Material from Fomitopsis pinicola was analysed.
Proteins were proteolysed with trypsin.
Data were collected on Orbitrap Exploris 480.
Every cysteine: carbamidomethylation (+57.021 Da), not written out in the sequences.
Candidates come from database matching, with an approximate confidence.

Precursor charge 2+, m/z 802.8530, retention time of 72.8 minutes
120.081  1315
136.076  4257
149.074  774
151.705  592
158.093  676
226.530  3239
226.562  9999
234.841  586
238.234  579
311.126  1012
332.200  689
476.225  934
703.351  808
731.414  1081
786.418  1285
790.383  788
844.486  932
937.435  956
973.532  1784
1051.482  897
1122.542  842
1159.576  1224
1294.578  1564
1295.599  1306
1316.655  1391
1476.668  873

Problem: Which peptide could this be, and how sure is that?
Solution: RGFDLNSFNAGDYE [confident]

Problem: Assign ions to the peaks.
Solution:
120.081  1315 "imm. F"
136.076  4257 "imm. Y"
149.074  774 "unknown"
151.705  592 "unknown"
158.093  676 "unknown"
226.530  3239 "unknown"
226.562  9999 "unknown"
234.841  586 "unknown"
238.234  579 "unknown"
311.126  1012 "y(2)"
332.200  689 "unknown"
476.225  934 "b(4)"
703.351  808 "b(6)"
731.414  1081 "unknown"
786.418  1285 "unknown"
790.383  788 "b(7)"
844.486  932 "unknown"
937.435  956 "b(8)"
973.532  1784 "unknown"
1051.482  897 "b(9)"
1122.542  842 "b(10)"
1159.576  1224 "unknown"
1294.578  1564 "b(12)"
1295.599  1306 "unknown"
1316.655  1391 "unknown"
1476.668  873 "unknown"

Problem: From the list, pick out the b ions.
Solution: b4, b6, b7, b8, b9, b10 and b12.

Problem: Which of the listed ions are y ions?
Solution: y2.

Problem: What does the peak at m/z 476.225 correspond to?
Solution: Ion b(4) is the peak at m/z 476.225: the first 4 residues (RGFD), charge 1+.